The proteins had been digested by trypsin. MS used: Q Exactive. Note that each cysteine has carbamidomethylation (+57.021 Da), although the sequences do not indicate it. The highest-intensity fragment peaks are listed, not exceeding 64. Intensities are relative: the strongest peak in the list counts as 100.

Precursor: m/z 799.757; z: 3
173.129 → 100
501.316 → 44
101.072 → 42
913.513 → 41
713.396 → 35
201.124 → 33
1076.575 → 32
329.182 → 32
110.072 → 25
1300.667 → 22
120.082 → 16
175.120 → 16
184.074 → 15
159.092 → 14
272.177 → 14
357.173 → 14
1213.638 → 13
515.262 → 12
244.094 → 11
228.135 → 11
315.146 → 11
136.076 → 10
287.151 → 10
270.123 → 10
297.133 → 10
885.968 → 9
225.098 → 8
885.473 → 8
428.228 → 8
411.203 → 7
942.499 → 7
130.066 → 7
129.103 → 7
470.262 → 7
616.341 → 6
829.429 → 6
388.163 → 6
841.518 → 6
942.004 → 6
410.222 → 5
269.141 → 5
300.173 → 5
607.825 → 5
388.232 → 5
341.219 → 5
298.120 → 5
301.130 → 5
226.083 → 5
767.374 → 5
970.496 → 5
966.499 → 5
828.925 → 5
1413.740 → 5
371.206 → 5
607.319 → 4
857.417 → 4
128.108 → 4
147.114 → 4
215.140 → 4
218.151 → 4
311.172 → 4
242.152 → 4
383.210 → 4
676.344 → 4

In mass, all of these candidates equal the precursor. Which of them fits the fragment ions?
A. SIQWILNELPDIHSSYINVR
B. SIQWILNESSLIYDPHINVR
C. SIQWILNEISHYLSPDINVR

Answer: C (SIQWILNEISHYLSPDINVR).

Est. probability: 0.99
Peak labels:
ion	m/z
a(2)	173.129
y(4)	501.316
imm Q	101.072
y(8)	913.513
y(6)	713.396
b(2)	201.124
y(9)	1076.575
b(3)	329.182
imm H	110.072
y(11)	1300.667
y(1)	175.120
imm W	159.092
int WI-CO	272.177
y(10)	1213.638
b(4)	515.262
int NE	244.094
int LN	228.135
int QW	315.146
imm Y	136.076
int QW-CO	287.151
y(15)²⁺ iso1	885.968
int SH	225.098
y(15)²⁺	885.473
int IQW	428.228
y(16)²⁺ iso1	942.499
int ILNE	470.262
y(5)	616.341
y(14)²⁺ iso1	829.429
int SHY	388.163
y(16)²⁺	942.004
int WI	300.173
y(10)²⁺ iso1	607.825
y(3)	388.232
int ILN	341.219
int HY	301.130
int NE-H2O	226.083
b(8)-H2O	966.499
y(14)²⁺	828.925
y(12)	1413.740
y(3)-NH3	371.206
y(10)²⁺	607.319
b(3)-H2O	311.172
int IQ	242.152